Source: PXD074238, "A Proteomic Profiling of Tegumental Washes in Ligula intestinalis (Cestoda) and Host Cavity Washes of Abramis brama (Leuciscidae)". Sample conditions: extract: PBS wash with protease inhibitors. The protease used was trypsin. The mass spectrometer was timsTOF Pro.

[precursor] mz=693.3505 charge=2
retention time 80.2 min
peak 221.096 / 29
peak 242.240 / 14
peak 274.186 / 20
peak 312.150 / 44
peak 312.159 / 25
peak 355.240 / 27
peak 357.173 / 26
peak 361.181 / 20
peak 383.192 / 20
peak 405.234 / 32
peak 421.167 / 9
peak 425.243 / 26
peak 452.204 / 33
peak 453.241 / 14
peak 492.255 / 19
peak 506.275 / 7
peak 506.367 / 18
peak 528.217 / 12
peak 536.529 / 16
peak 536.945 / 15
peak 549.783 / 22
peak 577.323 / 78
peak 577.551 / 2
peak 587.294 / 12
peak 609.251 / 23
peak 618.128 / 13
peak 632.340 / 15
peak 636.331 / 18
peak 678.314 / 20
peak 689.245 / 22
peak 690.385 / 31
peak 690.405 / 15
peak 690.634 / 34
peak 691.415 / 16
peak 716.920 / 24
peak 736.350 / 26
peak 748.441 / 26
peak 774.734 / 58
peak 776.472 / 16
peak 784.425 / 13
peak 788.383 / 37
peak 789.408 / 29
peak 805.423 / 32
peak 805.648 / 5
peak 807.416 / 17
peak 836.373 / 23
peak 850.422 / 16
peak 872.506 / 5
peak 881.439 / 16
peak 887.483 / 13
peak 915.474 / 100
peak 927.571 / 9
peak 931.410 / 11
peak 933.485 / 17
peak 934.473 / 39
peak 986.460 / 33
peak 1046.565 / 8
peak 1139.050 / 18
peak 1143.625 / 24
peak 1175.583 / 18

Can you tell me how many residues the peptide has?
Peptide length = 12 residues.

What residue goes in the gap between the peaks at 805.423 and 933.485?
The peaks are 128.062 apart, matching glutamine (Q) with residue mass 128.059.

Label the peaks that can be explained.
274.19 y2, 405.23 y3, 506.28 y4, 577.32 y5, 690.41 y6, 805.42 y7, 933.49 y8, 1046.57 y9, 453.24 b4, 788.38 y7-NH3, 915.47 y8-H2O, 678.31 b6-H2O, 312.16 a3, 425.24 a4

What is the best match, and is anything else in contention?
[Gln->pyro-Glu]-QDIIQDLATMVR
Conf.: confident

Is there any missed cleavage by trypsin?
There are none.

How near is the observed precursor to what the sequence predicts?
Calc. m/z 693.3583, error -11.3 ppm.

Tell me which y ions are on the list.
y2, y3, y4, y5, y6, y7, y8 and y9.

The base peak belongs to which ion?
m/z 915.474 = y8-H2O; the last 8 residues (QDLATMVR), charge 1+ after loss of water.